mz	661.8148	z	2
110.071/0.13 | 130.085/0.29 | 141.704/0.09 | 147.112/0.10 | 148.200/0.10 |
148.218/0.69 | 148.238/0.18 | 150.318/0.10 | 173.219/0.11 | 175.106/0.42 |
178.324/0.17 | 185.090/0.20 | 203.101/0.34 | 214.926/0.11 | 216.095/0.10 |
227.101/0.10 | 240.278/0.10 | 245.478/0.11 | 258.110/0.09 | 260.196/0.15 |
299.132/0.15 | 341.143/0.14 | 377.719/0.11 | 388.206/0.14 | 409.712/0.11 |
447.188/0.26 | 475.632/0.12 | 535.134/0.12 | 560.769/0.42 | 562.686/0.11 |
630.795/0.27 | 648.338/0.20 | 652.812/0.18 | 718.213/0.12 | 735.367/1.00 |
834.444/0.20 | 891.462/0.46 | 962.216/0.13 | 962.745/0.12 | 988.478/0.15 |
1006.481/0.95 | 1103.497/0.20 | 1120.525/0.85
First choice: TTNDGVSQEMLK
Confidence: 99%
Mods: none
Chemical formula: C53H91N15O22S
Calculated monoisotopic mass: 1321.6184 Da
Matched intensity: 63%
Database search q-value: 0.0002
Precursor neutral mass: 1321.615 Da
Marked peaks: 147.112 y1 +K, 260.196 y2 +L, 648.338 y5 +QEM, 735.367 y6 +S, 834.444 y7 +V, 891.462 y8 +G, 1006.481 y9 +D, 1120.525 y10 +N, 560.769 y10^2, 203.101 b2 +TT, 130.085 y1-17, 988.478 y9-18, 1103.497 y10-17, 185.090 b2-18, 299.132 b3-18, 175.106 a2, 652.812 precursor-18^2, 216.095 TN internal, 258.110 QE internal

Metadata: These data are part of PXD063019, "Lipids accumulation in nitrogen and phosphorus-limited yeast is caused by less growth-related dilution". The study's record names Yarrowia lipolytica and Rhodotorula toruloides. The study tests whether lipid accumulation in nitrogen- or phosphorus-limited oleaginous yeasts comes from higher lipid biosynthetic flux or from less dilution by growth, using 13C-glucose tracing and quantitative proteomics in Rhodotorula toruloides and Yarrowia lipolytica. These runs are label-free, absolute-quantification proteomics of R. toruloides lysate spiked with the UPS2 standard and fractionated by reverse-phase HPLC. The digest was prepared with trypsin. The technique used to fragment the peptides was HCD.